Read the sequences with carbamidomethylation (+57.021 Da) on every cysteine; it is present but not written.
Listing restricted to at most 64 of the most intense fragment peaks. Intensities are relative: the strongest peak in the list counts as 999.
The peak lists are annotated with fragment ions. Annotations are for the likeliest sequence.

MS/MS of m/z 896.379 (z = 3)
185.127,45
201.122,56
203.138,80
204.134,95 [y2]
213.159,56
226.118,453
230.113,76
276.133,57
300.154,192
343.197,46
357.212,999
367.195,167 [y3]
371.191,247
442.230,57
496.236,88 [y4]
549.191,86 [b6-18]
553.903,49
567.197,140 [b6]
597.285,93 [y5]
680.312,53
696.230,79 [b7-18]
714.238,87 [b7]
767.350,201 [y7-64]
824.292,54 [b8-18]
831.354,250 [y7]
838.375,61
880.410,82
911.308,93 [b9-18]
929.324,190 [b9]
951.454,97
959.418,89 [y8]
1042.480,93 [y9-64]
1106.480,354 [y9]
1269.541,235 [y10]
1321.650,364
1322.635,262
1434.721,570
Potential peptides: {"(pyro)-QADGPDM(ox)QSLFTQYFQSM(ox)TEYGK": "99%"}
Formula: C117H167N27O42S2
Calculated monoisotopic mass: 2686.1203 Da
Precursor neutral mass: 2686.115 Da

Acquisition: Proteins were cut into peptides with trypsin. Acquisition was done on Q Exactive Plus.